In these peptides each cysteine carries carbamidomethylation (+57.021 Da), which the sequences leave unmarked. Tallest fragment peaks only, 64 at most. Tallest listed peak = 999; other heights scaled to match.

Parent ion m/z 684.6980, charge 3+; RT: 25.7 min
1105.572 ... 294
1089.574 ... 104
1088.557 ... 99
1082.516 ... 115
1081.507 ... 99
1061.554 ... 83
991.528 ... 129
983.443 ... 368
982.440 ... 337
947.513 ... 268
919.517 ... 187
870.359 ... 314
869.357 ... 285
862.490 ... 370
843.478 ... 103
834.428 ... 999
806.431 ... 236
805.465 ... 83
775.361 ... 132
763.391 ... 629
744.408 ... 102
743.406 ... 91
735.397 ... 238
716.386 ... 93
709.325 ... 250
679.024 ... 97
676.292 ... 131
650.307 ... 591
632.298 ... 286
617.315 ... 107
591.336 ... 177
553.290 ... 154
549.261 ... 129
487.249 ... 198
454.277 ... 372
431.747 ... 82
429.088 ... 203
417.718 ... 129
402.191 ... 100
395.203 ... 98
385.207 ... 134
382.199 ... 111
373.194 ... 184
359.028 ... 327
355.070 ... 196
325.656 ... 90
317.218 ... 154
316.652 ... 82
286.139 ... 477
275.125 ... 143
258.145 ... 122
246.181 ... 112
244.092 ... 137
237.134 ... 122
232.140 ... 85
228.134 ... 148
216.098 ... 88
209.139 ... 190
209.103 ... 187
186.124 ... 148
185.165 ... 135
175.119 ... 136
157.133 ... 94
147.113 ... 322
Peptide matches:
#1 RNMFTIALNEGTLHHAVK - high, 99%
Mass error: -0.6 ppm
Share of listed intensity explained: 59%
Precursor neutral mass: 2051.072 Da
Order not shown by the fragments: R1-M3, T12-L13
Assigned peaks:
834.428	b7
763.391	b6
650.307	b5
454.277	y4
862.490	y8
147.113	y1
1105.572	y10
632.298	b5-H2O
947.513	b8
735.397	a6
806.431	a7
919.517	a8
209.103	internal-HA
373.194	b6-H2O^2
591.336	y5
553.290	y10^2
317.218	y3
228.134	internal-LN
275.125	internal-HH
244.092	internal-NE
991.528	y9
417.718	b7^2
549.261	b4
246.181	y2
382.199	b6^2
402.191	b3
1088.557	y10-NH3
679.024	parent-NH3^3
743.406	y14-H2O^2
325.656	b5^2
216.098	internal-NE-CO
1061.554	b9
805.465	y7
316.652	b5-H2O^2
431.747	y8^2
Probable co-eluting peptide: GDIVLCGQEYGR, charge 2, m/z 683.83; its peaks: y1 175.119, y2 232.140, b3 286.139, b4 385.207, y3 395.203, y6 709.325, y7 869.357, y8 982.440, y9 1081.507

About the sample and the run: The analysed material came from Aliivibrio salmonicida LFI1238. Sample details: strain: LFI1238; medium: minimal medium with 1% beta-chitin as sole carbon source; time: mid-exponential phase. Digestion was done with trypsin. For these measurements the instrument was Q Exactive and fragmentation was done by HCD.